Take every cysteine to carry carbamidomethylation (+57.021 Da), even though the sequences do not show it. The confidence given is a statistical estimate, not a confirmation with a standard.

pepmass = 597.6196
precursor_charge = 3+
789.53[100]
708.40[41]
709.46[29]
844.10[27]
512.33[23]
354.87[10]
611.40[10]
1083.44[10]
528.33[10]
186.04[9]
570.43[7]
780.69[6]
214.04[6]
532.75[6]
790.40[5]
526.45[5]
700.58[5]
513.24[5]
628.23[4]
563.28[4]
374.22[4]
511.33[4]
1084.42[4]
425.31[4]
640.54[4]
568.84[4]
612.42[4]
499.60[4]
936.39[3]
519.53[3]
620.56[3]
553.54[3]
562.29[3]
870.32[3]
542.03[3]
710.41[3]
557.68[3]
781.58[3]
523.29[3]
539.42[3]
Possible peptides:
1. NVCYDHFFPVSHIR [0.99]
Modifications: only the fixed ones | Share of listed intensity explained: 62% | Cleavages seen: 8 of 13 | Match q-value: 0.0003 | Residues the ladder does not order: N1-V2, Y4-D5, H6-F7, H12-R14
Peak annotations:
mz,ion
425.31,y3 +HIR
512.33,y4 +S
611.40,y5 +V
708.40,y6 +P
354.87,y6(2+)
570.43,y9(2+) +HFF
789.53,y12(2+) +CYD
214.04,b2 +NV
374.22,b3 +C
936.39,b7
1083.44,b8 +F
640.54,b10(2+) +PV
186.04,a2
513.24,y4 M+1
612.42,y5 M+1
1084.42,b8 M+1

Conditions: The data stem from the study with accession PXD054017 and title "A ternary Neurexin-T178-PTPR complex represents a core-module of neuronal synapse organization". Species listed for the study: Mus musculus and Rattus norvegicus. Recorded for this sample: material: brain membrane fraction; treatment: affinity purification with anti-NRX1-3; method: Orbitrap Elite, CID top10. The proteins had been digested by trypsin. Expect fragment mass errors of up to 0.5 m/z.